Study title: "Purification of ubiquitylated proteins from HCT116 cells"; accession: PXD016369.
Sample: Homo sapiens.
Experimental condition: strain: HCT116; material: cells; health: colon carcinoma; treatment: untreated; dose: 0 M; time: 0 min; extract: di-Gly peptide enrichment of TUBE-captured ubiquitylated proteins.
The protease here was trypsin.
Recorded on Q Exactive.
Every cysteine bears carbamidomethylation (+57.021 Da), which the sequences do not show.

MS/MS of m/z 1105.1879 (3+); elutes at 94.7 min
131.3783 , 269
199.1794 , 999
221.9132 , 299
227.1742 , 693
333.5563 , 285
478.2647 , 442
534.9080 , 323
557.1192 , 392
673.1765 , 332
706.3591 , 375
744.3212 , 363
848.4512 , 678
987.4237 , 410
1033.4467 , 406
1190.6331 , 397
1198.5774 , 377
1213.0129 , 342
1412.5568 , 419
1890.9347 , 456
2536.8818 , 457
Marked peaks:
mz,ion
478.2647,y4
848.4512,y6
1190.6331,y9
227.1742,b2
1033.4467,b9
199.1794,a2
Top hit: LLEDGEDFNLGDALDSSNSMQTIQK[+114.0429]TTTR
Est. probability: 60%
Competing matches: other (prob. 40%)
Observed mass: 3312.542 Da